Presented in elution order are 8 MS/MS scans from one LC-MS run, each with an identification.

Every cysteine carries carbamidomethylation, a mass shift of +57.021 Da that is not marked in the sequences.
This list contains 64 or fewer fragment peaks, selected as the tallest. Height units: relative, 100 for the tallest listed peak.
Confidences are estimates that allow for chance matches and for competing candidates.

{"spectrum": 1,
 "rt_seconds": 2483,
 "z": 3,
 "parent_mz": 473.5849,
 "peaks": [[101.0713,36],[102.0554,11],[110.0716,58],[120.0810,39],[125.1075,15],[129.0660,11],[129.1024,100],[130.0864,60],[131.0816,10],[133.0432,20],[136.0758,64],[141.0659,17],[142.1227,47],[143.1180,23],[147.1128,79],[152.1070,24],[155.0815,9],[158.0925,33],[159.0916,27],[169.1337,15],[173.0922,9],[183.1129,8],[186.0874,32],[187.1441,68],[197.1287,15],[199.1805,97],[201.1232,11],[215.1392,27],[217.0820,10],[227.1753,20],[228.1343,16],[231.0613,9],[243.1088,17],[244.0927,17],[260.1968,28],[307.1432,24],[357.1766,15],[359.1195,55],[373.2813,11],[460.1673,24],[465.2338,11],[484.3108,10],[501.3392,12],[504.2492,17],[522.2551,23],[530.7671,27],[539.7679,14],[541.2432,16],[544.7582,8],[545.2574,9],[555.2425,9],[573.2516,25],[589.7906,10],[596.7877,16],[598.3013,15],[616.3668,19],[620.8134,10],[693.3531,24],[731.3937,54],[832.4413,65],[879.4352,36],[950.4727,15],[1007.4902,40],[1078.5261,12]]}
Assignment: ILNAGAWSRSSEK
Estimated confidence: 99%
Matched peaks: imm(E) (102.0554), y1-H2O (129.1024), y1-NH3 (130.0864), y1 (147.1128), imm(W) (159.0916), y3-H2O++ (173.0922), a2 (199.1805), b2 (227.1753), internal-NAG (243.1088), y9++ (504.2492), y10-H2O++ (530.7671), y10++ (539.7679), y11++ (596.7877), y6 (693.3531), y7 (879.4352), y8 (950.4727), y9 (1007.4902), y10 (1078.5261)

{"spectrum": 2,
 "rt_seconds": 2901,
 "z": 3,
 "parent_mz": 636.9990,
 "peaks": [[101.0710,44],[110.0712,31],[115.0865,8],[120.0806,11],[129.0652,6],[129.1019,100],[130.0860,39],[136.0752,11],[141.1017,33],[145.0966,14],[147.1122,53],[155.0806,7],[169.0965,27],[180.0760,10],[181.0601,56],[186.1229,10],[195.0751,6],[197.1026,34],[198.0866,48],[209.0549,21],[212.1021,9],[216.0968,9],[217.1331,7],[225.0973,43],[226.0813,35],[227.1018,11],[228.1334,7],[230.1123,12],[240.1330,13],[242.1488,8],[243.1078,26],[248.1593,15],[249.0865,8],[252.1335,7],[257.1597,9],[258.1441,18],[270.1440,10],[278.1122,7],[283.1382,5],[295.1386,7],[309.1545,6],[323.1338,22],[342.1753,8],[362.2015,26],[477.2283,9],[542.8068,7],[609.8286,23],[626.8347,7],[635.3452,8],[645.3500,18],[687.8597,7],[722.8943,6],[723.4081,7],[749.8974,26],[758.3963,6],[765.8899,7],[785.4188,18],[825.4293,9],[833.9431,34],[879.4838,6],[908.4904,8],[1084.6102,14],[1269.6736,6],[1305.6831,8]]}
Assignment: QNPATQNAPRLLQDSQK
Estimated confidence: 99%
Matched peaks: a1 (101.0710), y1-H2O (129.1019), y1-NH3 (130.0860), internal-PA-CO (141.1017), y1 (147.1122), internal-PA (169.0965), internal-SQ-H2O (198.0866), internal-NP (212.1021), internal-SQ (216.0968), b2-H2O (225.0973), b2-NH3 (226.0813), y4-H2O++ (230.1123), internal-LQ (242.1488), b2 (243.1078), internal-PAT-H2O (252.1335), y2-H2O (257.1597), y2-NH3 (258.1441), internal-PAT (270.1440), internal-NPA (283.1382), b3-NH3 (323.1338), y3 (362.2015), y4 (477.2283), y9++ (542.8068), y11-NH3++ (626.8347), y11++ (635.3452), internal-PRLLQD (723.4081), y13++ (749.8974), b14-NH3++ (765.8899), y14++ (785.4188), y15-NH3++ (825.4293), y15++ (833.9431), y9 (1084.6102)

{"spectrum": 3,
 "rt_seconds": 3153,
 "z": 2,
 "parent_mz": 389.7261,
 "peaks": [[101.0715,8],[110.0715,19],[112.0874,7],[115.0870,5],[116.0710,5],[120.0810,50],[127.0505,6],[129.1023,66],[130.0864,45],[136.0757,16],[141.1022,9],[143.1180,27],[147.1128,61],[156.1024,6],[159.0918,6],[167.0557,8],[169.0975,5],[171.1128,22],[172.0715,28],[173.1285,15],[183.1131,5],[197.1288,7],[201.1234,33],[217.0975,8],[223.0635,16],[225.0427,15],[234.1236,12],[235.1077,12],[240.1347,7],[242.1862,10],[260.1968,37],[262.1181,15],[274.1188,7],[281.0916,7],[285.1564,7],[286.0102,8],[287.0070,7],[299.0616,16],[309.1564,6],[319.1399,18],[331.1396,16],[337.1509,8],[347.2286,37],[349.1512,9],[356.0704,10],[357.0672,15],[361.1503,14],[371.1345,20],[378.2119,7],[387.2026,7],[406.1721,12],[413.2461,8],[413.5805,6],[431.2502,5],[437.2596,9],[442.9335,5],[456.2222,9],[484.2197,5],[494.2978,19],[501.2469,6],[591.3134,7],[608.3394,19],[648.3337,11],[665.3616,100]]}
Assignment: LGNFSLK
Estimated confidence: 99%
Matched peaks: imm(F) (120.0810), y1-H2O (129.1023), y1-NH3 (130.0864), a2 (143.1180), y1 (147.1128), b2 (171.1128), internal-GN (172.0715), internal-SL-CO (173.1285), internal-SL-H2O (183.1131), internal-SL (201.1234), internal-FS-H2O (217.0975), internal-NF-CO (234.1236), internal-FS (235.1077), y2-H2O (242.1862), y2 (260.1968), internal-NF (262.1181), b3 (285.1564), internal-GNF (319.1399), internal-NFS-H2O (331.1396), y3 (347.2286), internal-NFS (349.1512), internal-GNFS (406.1721), y4 (494.2978), b5-H2O (501.2469), y5-NH3 (591.3134), y5 (608.3394), y6-NH3 (648.3337), y6 (665.3616)

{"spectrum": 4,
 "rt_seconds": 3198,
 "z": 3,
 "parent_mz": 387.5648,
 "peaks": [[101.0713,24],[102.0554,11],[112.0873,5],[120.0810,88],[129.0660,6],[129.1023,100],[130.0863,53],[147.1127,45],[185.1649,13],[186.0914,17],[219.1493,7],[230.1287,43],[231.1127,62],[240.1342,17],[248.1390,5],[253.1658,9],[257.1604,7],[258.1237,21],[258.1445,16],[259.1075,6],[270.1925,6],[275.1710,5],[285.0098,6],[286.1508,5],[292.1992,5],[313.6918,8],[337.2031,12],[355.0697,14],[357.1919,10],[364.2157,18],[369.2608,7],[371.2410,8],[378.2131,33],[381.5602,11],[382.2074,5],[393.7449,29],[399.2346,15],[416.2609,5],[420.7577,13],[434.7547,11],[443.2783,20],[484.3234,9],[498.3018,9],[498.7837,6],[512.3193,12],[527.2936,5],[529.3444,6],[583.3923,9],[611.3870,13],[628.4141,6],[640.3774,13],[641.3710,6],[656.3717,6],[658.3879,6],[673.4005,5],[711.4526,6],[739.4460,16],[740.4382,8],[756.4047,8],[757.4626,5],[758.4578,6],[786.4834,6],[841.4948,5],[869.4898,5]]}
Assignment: QFVIRELQK
Estimated confidence: 99%
Matched peaks: a1 (101.0713), imm(E) (102.0554), imm(R-NH3) (112.0873), imm(F) (120.0810), y1-H2O (129.1023), y1-NH3 (130.0863), y1 (147.1127), a2 (248.1390), y2-H2O (257.1604), b2-H2O (258.1237), y2-NH3 (258.1445), b2-NH3 (259.1075), internal-IR (270.1925), y2 (275.1710), internal-RE (286.1508), b5-H2O++ (313.6918), y5++ (337.2031), b3-H2O (357.1919), internal-VIR (369.2608), b6-H2O++ (378.2131), p-H2O+++ (381.5602), y6++ (393.7449), internal-IRE (399.2346), b7-H2O++ (434.7547), y7++ (443.2783), internal-VIRE (498.3018), b8-H2O++ (498.7837), internal-IREL (512.3193), internal-RELQ (527.2936), y5-NH3 (656.3717), y5 (673.4005), b6-NH3 (756.4047), y6 (786.4834), b7-NH3 (869.4898)

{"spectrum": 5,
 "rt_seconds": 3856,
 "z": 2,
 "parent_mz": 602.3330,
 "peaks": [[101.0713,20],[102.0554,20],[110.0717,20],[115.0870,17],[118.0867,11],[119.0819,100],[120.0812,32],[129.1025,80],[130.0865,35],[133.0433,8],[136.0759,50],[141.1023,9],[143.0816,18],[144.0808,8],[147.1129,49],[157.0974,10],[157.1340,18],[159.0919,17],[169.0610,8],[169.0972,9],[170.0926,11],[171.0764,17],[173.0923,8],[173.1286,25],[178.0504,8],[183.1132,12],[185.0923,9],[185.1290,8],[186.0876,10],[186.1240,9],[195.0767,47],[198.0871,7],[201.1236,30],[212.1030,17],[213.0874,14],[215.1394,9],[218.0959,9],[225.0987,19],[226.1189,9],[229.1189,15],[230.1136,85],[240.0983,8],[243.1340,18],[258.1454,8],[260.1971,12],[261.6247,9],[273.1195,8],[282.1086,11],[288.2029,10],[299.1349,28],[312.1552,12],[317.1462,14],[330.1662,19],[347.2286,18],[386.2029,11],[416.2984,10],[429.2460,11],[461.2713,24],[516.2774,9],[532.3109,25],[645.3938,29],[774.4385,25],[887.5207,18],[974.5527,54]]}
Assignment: TQSLELANSLK
Estimated confidence: 99%
Matched peaks: imm(Q) (101.0713), imm(E) (102.0554), y1-H2O (129.1025), y1-NH3 (130.0865), y1 (147.1129), b2-H2O (212.1030), b2-NH3 (213.0874), b2 (230.1136), y5-NH3++ (258.1454), y2 (260.1971), internal-ANS (273.1195), b3-H2O (299.1349), internal-SLE-H2O (312.1552), b3 (317.1462), internal-SLE (330.1662), y3 (347.2286), internal-LANS (386.2029), y4 (461.2713), y5 (532.3109), y6 (645.3938), y7 (774.4385), y8 (887.5207), y9 (974.5527)

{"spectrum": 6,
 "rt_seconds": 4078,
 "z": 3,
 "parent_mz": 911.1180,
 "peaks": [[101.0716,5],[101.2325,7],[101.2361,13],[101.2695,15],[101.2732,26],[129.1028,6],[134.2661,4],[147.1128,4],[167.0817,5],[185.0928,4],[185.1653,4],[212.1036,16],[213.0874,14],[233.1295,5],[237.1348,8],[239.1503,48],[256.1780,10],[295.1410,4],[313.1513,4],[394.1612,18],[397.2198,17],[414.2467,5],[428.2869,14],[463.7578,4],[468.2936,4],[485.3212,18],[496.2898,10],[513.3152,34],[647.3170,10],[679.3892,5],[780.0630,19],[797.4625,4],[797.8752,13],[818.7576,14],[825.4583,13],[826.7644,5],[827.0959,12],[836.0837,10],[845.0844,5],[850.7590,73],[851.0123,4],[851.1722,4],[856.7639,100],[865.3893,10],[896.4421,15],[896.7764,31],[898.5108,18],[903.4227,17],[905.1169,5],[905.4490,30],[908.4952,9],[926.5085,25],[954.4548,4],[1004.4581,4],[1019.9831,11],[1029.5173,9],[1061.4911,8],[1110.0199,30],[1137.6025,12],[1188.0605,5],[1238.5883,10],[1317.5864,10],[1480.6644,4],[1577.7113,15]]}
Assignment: VRTGVPSQTPNPYANQRSMPRPDY
Estimated confidence: 90%
Matched peaks: imm(Q) (101.0716), internal-PS-H2O (167.0817), internal-PS (185.0928), internal-PN (212.1036), internal-PD (213.0874), b2-NH3 (239.1503), b2 (256.1780), internal-PSQ-H2O (295.1410), internal-PSQ (313.1513), y3 (394.1612), b4-NH3 (397.2198), b4 (414.2467), b9++ (463.7578), a5 (485.3212), b5-NH3 (496.2898), b5 (513.3152), y5 (647.3170), b7-H2O (679.3892), a8 (797.4625), y13++ (797.8752), b8 (825.4583), y7 (865.3893), a9 (898.5108), y15++ (903.4227), p-H2O+++ (905.1169), p-NH3+++ (905.4490), b9-H2O (908.4952), b9 (926.5085), y8-NH3 (1004.4581), y18++ (1061.4911), y19++ (1110.0199), b11 (1137.6025), y21++ (1188.0605), y22++ (1238.5883), y12-NH3 (1480.6644), y13-NH3 (1577.7113)

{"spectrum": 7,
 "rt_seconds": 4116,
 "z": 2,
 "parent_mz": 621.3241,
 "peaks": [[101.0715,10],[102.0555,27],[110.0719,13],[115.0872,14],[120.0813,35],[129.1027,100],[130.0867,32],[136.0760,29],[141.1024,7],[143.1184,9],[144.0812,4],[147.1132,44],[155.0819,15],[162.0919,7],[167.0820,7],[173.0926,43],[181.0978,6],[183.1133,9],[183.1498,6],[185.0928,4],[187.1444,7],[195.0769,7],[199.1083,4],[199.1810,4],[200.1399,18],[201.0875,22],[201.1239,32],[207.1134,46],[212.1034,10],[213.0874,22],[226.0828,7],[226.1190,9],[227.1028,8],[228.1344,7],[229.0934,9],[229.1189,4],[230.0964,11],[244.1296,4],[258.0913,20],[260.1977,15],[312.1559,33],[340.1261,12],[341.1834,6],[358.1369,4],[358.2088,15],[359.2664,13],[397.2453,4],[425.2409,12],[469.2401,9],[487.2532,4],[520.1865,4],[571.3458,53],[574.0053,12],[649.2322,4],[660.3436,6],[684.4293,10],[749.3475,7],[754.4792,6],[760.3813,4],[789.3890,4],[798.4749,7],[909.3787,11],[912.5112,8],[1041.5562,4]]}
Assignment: AEENNLPDVLK
Estimated confidence: 99%
Matched peaks: imm(E) (102.0555), y1-H2O (129.1027), y1-NH3 (130.0867), y1 (147.1132), a2 (173.0926), b2 (201.0875), y2 (260.1977), internal-PDV (312.1559), internal-ENN-H2O (340.1261), internal-ENN (358.1369), y3 (359.2664), internal-LPDV (425.2409), y5 (571.3458), y6 (684.4293), y7 (798.4749), y8 (912.5112), y9 (1041.5562)

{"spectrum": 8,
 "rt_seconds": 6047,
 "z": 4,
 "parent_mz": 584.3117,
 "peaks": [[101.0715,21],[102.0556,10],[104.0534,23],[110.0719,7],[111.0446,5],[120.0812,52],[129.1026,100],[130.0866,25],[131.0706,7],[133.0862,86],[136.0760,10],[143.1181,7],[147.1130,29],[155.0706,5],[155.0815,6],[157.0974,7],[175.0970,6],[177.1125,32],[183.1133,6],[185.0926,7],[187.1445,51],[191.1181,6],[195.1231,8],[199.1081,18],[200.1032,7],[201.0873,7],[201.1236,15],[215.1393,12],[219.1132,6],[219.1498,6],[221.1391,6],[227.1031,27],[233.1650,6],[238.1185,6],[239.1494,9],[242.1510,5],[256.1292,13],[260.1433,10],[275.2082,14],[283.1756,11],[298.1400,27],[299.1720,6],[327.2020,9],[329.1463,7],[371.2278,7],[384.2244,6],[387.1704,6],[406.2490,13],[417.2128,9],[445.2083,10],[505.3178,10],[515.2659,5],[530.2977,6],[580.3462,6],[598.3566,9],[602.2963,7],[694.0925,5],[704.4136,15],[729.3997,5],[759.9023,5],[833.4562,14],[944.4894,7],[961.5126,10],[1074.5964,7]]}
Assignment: TLKPGTMSPEAFLQEAQVMKK
Estimated confidence: 99%
Matched peaks: imm(Q) (101.0715), imm(E) (102.0556), imm(M) (104.0534), imm(F) (120.0812), y1-H2O (129.1026), y1-NH3 (130.0866), y1 (147.1130), a2 (187.1445), b2 (215.1393), internal-PGT-H2O (238.1185), internal-PGT (256.1292), y2 (275.2082), internal-KPG (283.1756), internal-PEA (298.1400), internal-AQV (299.1720), internal-QEA (329.1463), internal-KPGT (384.2244), internal-PGTM (387.1704), y3 (406.2490), internal-PEAF (445.2083), y4 (505.3178), b6-H2O (580.3462), b6 (598.3566), y6 (704.4136), b7 (729.3997), y13++ (759.9023), y7 (833.4562), y8-NH3 (944.4894), y8 (961.5126), y9 (1074.5964)

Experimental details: Sample organism: Mus musculus. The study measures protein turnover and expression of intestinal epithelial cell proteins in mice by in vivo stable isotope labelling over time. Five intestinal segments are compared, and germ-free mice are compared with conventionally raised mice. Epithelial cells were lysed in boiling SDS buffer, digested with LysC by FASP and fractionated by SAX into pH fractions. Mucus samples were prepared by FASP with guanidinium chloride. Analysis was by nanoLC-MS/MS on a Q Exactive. Fragmentation technique: HCD.